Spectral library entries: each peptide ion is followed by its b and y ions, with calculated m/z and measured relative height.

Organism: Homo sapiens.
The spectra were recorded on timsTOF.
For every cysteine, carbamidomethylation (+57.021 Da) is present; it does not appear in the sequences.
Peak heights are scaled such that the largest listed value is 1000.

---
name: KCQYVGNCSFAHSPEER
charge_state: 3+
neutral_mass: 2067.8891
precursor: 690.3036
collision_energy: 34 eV
mz: [377.678,413.196,530.257,617.289,667.283,695.794,754.348,825.385,970.904,972.453]
intensity: [692,539,500,529,654,1000,452,298,423,212]
assignment: ["y6^2","y7^2","y4","y5","y11^2","y12^2","y6","y7","y16^2","y8"]

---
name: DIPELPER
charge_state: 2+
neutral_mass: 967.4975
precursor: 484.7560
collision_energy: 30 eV
mz: [304.162,326.171,401.214,455.214,665.350,740.394,794.393]
intensity: [701,732,573,390,244,1000,573]
assignment: ["y2","b3","y3","b4","b6","y6","b7"]

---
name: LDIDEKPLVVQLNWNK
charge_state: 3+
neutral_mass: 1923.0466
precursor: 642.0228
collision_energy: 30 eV
mz: [401.714,451.248,561.278,586.272,674.362,734.420,791.933,802.421,811.420,901.489,924.504,1023.572,1122.641,1210.694,1250.699]
intensity: [1000,701,439,206,813,551,626,421,178,187,421,523,374,701,84]
assignment: ["y6^2","y7^2","y4","b5","y5","y12^2","y13^2","y6","b7","y7","b8","b9","b10","y10","b11"]

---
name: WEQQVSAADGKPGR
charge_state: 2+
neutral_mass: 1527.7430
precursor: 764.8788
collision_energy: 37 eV
mz: [329.193,444.188,514.310,629.337,671.315,771.411,858.443,957.511,1085.570]
intensity: [289,1000,533,678,611,755,144,656,511]
assignment: ["y3","b3","y5","y6","b5","y8","y9","y10","y11"]

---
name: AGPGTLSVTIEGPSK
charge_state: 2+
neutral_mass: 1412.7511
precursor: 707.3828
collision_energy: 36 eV
mz: [388.219,497.272,517.262,584.304,630.346,731.393,784.420,830.462,917.494,1030.578,1131.626,1180.621,1188.647]
intensity: [837,540,978,393,635,1000,354,303,489,455,348,348,281]
assignment: ["y4","b6","y5","b7","y6","y7","b9","y8","y9","y10","y11","b13","y12"]

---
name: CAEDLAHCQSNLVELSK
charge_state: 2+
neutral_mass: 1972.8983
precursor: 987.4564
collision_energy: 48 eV
mz: [347.229,589.229,660.266,797.325,889.499,1017.557]
intensity: [495,371,1000,608,392,536]
assignment: ["y3","b5","b6","b7","y8","y9"]

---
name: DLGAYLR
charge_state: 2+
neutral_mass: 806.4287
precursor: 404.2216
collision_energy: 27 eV
mz: [175.119,229.118,286.140,288.203,357.177,520.240,522.303,579.325]
intensity: [260,326,188,150,186,209,271,1000]
assignment: ["y1","b2","b3","y2","b4","b5","y4","y5"]

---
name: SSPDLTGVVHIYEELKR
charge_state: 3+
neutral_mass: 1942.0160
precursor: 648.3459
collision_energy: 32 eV
mz: [272.124,387.151,500.235,544.298,643.367,671.878,674.383,722.401,778.943,836.457,837.446,884.959,884.983,928.499,950.531,1087.589,1443.795]
intensity: [670,272,175,728,708,680,612,961,845,583,738,680,932,456,330,1000,243]
assignment: ["b3","b4","b5","y8^2","y10^2","y11^2","y5","y12^2","y13^2","y14^2","y6","b16^2","y15^2","y16^2","y7","y8","y12"]